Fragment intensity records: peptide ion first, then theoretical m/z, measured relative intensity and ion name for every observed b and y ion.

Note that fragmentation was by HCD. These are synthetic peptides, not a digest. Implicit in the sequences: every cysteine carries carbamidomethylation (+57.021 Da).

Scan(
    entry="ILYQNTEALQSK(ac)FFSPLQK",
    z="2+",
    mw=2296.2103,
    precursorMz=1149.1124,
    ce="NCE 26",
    mz=np.array([147.113, 227.175, 275.171, 388.255, 390.239, 485.308, 518.297, 572.340, 632.340, 716.378, 719.409, 733.388, 862.430, 863.446, 866.477, 933.468, 954.497, 955.488, 1036.028, 1036.583, 1046.552, 1123.615, 1174.610, 1251.673, 1261.642, 1364.757, 1431.748, 1435.794, 1564.837, 1578.816, 1665.885, 1725.885, 1779.928]),
    h=np.array([4, 24, 12, 5, 9, 100, 9, 69, 8, 9, 37, 7, 10, 4, 50, 20, 8, 1, 9, 27, 15, 57, 9, 49, 4, 38, 1, 42, 21, 1, 14, 1, 12]),
    assignment=["y1", "b2", "y2", "y3", "b3", "y4", "b4", "y5", "b5", "b12(2+)", "y6", "b6", "b7", "b14(2+)", "y7", "b8", "y16(2+)", "b16(2+)", "y17(2+)", "y8", "b9", "y9", "b10", "y10", "b11", "y11", "b12", "y12", "y13", "b13", "y14", "b14", "y15"]
)

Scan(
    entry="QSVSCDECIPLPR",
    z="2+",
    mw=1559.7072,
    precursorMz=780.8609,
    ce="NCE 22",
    mz=np.array([216.098, 272.172, 315.166, 385.256, 402.198, 482.309, 580.265, 595.393, 623.781, 673.316, 755.423, 806.299, 884.466, 966.329, 999.493, 1079.413, 1159.523, 1246.555, 1289.550, 1345.624]),
    h=np.array([10, 31, 11, 3, 4, 100, 3, 9, 11, 5, 11, 3, 9, 3, 16, 17, 14, 35, 4, 9]),
    assignment=["b2", "y2", "b3", "y3", "b4", "y4", "y9(2+)", "y5", "y10(2+)", "y11(2+)", "y6", "b7", "y7", "b8", "y8", "b9", "y9", "y10", "b11", "y11"]
)

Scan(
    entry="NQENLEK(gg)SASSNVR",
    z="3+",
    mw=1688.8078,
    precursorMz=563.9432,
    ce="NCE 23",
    mz=np.array([175.119, 243.109, 281.651, 317.169, 360.685, 372.151, 388.230, 475.262, 481.754, 485.733, 529.249, 546.276, 562.294, 599.278, 602.818, 608.284, 633.331, 659.839, 720.363, 724.360, 728.321, 788.390, 962.501, 970.459]),
    h=np.array([4, 39, 4, 3, 3, 10, 5, 28, 43, 18, 18, 24, 100, 23, 12, 3, 80, 28, 65, 99, 27, 6, 5, 3]),
    assignment=["y1", "b2", "y5(2+)", "y6(2+)", "y7(2+)", "b3", "y3", "y4", "y8(2+)", "b7(2+)", "b8(2+)", "y9(2+)", "y5", "b5", "y10(2+)", "b10(2+)", "y6", "y11(2+)", "y7", "y12(2+)", "b6", "y13(2+)", "y8", "b7"]
)

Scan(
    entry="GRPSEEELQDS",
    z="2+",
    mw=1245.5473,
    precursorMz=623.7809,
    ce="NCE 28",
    mz=np.array([106.050, 214.130, 221.077, 349.135, 393.175, 449.717, 513.746, 571.260, 656.300, 785.342, 898.427, 1026.485]),
    h=np.array([11, 19, 30, 23, 20, 32, 16, 13, 23, 100, 77, 44]),
    assignment=["y1", "b2", "y2", "y3", "b7(2+)", "b8(2+)", "b9(2+)", "b10(2+)", "b6", "b7", "b8", "b9"]
)

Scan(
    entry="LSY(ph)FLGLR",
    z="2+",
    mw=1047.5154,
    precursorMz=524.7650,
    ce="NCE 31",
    mz=np.array([175.119, 201.123, 288.203, 345.224, 444.153, 458.309, 468.223, 591.221, 605.377, 848.407, 935.439]),
    h=np.array([12, 14, 4, 39, 9, 25, 23, 8, 38, 60, 100]),
    assignment=["y1", "b2", "y2", "y3", "b3", "y4", "y7(2+)", "b4", "y5", "y6", "y7"]
)

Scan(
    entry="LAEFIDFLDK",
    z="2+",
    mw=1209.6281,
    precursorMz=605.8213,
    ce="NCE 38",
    mz=np.array([147.113, 185.128, 262.140, 314.171, 375.224, 461.239, 522.292, 637.319, 750.403, 897.472, 1026.514, 1097.551]),
    h=np.array([18, 100, 58, 23, 40, 4, 49, 49, 26, 21, 14, 11]),
    assignment=["y1", "b2", "y2", "b3", "y3", "b4", "y4", "y5", "y6", "y7", "y8", "y9"]
)

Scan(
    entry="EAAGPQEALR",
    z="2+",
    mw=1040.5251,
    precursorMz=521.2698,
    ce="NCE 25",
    mz=np.array([175.119, 201.087, 272.124, 288.203, 308.674, 329.146, 357.201, 359.240, 385.711, 421.230, 426.198, 456.749, 488.283, 554.257, 616.341, 713.394, 770.416, 841.453, 912.490]),
    h=np.array([14, 22, 9, 10, 1, 5, 100, 23, 72, 81, 2, 8, 34, 2, 13, 64, 63, 40, 1]),
    assignment=["y1", "b2", "b3", "y2", "y5(2+)", "b4", "y6(2+)", "y3", "y7(2+)", "y8(2+)", "b5", "y9(2+)", "y4", "b6", "y5", "y6", "y7", "y8", "y9"]
)

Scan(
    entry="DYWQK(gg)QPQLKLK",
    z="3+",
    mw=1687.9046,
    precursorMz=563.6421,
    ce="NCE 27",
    mz=np.array([147.113, 260.197, 279.098, 363.747, 388.292, 418.190, 465.177, 482.220, 501.376, 548.846, 593.235, 612.875, 629.434, 705.914, 726.487, 787.446, 835.373, 854.546, 963.432, 1096.684]),
    h=np.array([9, 3, 13, 20, 3, 2, 6, 4, 6, 18, 3, 20, 3, 100, 42, 2, 5, 3, 2, 5]),
    assignment=["y1", "y2", "b2", "y6(2+)", "y3", "b5(2+)", "b3", "b6(2+)", "y4", "y8(2+)", "b4", "y9(2+)", "y5", "y10(2+)", "y6", "y11(2+)", "b5", "y7", "b6", "y8"]
)